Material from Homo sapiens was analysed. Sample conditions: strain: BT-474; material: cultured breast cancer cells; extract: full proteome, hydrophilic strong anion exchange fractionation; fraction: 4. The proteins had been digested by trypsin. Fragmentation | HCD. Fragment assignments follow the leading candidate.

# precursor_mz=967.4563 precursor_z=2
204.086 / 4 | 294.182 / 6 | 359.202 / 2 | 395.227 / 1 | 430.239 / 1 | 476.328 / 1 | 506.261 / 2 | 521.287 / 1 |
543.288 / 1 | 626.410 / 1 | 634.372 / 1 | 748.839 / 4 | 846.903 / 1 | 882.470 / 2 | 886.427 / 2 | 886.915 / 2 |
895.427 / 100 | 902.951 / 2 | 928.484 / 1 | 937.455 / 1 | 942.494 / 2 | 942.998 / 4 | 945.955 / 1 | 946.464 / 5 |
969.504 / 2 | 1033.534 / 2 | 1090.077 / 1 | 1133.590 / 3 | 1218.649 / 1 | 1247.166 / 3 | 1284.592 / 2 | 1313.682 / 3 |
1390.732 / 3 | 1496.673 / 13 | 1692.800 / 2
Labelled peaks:
ion	m/z
y(3) +PSR	359.20
y(4) +A	430.24
y(13)	1284.59
y(15) +PD	1496.67
y(15)^2	748.84
y(17) +PV	1692.80
y(17)^2	846.90
y(18)^2 +P	895.43
y(18)-18^2	886.43
y(18)-17^2	886.92
int PPV	294.18
int PPVPD	506.26
Rank 1: [Carbamyl]-TPPVPDSGSANGSFFAPSR
Reliability: good, 90%
PTMs: carbamylation on the N-terminus
Molecular formula: C84H124N24O29
Calculated monoisotopic mass: 1932.8966 Da
Error: +0.7 ppm
Matched intensity: 75%
Bonds covered: 6 of 18
Protein match: Mid1-interacting protein 1 (MID1IP1, Q9NPA3)
Position in protein: 67-85
Observed mass: 1932.898 Da
Residues whose order the peaks leave open: P3-V4, P5-D6, S7-F15, P17-R19